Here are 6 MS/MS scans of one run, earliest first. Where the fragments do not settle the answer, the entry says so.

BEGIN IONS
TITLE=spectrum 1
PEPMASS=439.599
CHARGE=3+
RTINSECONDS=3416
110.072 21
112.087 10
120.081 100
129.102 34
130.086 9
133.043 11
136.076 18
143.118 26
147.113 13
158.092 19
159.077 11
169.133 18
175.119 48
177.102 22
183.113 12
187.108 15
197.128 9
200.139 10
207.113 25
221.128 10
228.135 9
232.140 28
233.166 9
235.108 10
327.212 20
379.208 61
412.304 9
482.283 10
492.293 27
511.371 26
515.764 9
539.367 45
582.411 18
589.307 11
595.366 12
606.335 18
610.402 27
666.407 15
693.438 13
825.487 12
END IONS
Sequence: (cam)-RILVATNLFGR
Probability correct: 70%
Labelled peaks: 112.087 -> imm(R-NH3); 120.081 -> imm(F); 158.092 -> y1-NH3; 175.119 -> y1; 200.139 -> internal-NL-CO; 228.135 -> internal-NL; 232.140 -> y2; 327.212 -> b2; 379.208 -> y3; 412.304 -> a3; 492.293 -> y4; 511.371 -> a4; 539.367 -> b4; 582.411 -> a5; 589.307 -> y5-NH3; 606.335 -> y5; 610.402 -> b5; 693.438 -> b6-H2O; 825.487 -> b7

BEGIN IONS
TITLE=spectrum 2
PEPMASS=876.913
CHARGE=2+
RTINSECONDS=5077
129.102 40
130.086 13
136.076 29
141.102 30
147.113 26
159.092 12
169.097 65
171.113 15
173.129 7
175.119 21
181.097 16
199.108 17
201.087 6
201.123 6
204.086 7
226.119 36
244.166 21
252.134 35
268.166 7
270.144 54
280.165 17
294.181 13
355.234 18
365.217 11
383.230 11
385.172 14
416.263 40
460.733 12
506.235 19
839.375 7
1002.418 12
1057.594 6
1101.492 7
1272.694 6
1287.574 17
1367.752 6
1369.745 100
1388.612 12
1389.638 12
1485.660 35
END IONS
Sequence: APVPTGEVYFADSFD(-h2o)R
Probability correct: 50%
Lower-ranked matches: APVPTGEVYFADS(-h2o)FDR 40%
Labelled peaks (top candidate): 136.076 -> imm(Y); 141.102 -> a2; 169.097 -> b2; 175.119 -> y1; 268.166 -> b3; 294.181 -> internal-PVP; 365.217 -> b4; 385.172 -> internal-PTGE; 506.235 -> y4; 839.375 -> y7; 1101.492 -> y9; 1287.574 -> y11; 1388.612 -> y12; 1485.660 -> y13

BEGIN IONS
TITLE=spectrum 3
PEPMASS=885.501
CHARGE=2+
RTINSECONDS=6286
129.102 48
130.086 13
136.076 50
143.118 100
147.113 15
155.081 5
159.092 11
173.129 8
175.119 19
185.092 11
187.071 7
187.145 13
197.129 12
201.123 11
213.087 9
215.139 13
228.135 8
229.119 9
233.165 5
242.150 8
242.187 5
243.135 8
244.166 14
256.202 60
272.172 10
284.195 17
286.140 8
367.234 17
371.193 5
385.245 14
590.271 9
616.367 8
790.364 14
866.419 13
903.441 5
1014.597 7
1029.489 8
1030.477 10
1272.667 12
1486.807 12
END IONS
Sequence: (cam)-IITLEEGDIILTGTPK
Probability correct: 35%
Labelled peaks: 129.102 -> y1-H2O; 130.086 -> y1-NH3; 143.118 -> a1; 147.113 -> y1; 187.071 -> internal-EG; 187.145 -> internal-IT-CO; 197.129 -> internal-IT-H2O; 201.123 -> internal-DI-CO; 215.139 -> internal-IT; 229.119 -> internal-DI; 243.135 -> internal-LE; 244.166 -> y2; 256.202 -> a2; 284.195 -> b2; 286.140 -> internal-GDI; 367.234 -> b3-H2O; 385.245 -> b3; 616.367 -> y6; 1272.667 -> y12; 1486.807 -> y14

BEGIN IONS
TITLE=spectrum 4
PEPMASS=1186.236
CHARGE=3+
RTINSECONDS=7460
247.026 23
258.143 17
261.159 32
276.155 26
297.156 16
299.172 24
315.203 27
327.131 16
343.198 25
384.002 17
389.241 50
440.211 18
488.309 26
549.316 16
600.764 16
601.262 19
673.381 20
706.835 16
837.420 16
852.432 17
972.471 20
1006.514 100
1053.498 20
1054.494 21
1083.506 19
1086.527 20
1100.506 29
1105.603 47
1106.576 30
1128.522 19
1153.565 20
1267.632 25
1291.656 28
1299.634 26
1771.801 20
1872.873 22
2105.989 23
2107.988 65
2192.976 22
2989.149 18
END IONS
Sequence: ASALNSGDC(cam)FLLLSPHC(cam)C(cam)FLWVGEFANVIEK picked at isotope +2
Probability correct: 75%
Lower-ranked matches: ASALN(deam)SGDC(cam)FLLLSPHC(cam)C(cam)FLWVGEFANVIEK picked at isotope +1 10%
Labelled peaks (top candidate): 258.143 -> y2-H2O; 261.159 -> internal-FL; 276.155 -> y2; 299.172 -> internal-ALN; 315.203 -> a4; 343.198 -> b4; 389.241 -> y3; 440.211 -> b5-NH3; 488.309 -> y4; 673.381 -> y6; 1006.514 -> y9; 1053.498 -> y17^2; 1105.603 -> y10; 1153.565 -> y19^2; 1291.656 -> y11; 2105.989 -> y17

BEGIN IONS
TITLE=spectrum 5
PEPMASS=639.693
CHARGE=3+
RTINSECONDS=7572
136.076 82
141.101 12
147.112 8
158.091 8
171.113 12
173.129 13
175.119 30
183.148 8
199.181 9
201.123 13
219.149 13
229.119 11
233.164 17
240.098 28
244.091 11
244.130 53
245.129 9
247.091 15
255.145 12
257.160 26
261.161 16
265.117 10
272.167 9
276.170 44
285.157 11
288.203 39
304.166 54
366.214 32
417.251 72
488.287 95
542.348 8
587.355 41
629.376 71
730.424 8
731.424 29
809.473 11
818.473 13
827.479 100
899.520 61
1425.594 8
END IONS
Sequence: (cam)-VFLAVFVEQPTPFLPR
Probability correct: 75%
Labelled peaks: 158.091 -> y1-NH3; 171.113 -> internal-AV; 175.119 -> y1; 201.123 -> internal-VE-CO; 229.119 -> internal-VE; 233.164 -> internal-FL-CO; 245.129 -> internal-PF; 255.145 -> y2-NH3; 261.161 -> internal-FL; 276.170 -> a2; 304.166 -> b2; 417.251 -> b3; 488.287 -> b4; 587.355 -> b5; 629.376 -> y5; 730.424 -> y6; 809.473 -> y7-H2O; 827.479 -> y7

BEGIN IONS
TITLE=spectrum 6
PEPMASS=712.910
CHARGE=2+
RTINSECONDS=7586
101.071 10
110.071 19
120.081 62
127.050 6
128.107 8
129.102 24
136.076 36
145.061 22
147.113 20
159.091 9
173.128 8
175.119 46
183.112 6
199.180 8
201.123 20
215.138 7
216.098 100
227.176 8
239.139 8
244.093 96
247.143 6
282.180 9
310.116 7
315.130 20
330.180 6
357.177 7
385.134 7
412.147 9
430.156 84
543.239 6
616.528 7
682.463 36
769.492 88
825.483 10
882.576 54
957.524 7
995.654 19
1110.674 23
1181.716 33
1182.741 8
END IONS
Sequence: (cam)-DAADLLSPLALLR
Probability correct: 60%
Labelled peaks: 145.061 -> a1; 173.128 -> internal-LS-CO; 175.119 -> y1; 183.112 -> internal-LS-H2O; 199.180 -> internal-LL-CO; 201.123 -> internal-LS; 216.098 -> a2; 227.176 -> internal-LL; 244.093 -> b2; 282.180 -> internal-PLA; 315.130 -> b3; 412.147 -> b4-H2O; 430.156 -> b4; 543.239 -> b5; 682.463 -> y6; 769.492 -> y7; 882.576 -> y8; 995.654 -> y9; 1110.674 -> y10; 1181.716 -> y11

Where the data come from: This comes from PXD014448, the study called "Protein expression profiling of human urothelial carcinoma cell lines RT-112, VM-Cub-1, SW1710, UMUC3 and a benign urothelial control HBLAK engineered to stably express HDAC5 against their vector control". The specimen is from Homo sapiens. The study examines how stable lentiviral overexpression of HDAC5 changes the proteome of four urothelial carcinoma cell lines (RT112, VM-Cub-1, SW1710, UM-UC-3), each compared with its vector-only control. A benign immortalized urothelial cell line (HBLAK) with vector only was included as a non-cancerous reference. Recorded for this sample: strain: HBLAK; material: cultured cells; genotype: empty vector control; health: benign urothelial; medium: CnT-Prime epithelial culture medium. The protease here was trypsin. Fragmentation was carried out by HCD, with Q Exactive as the instrument.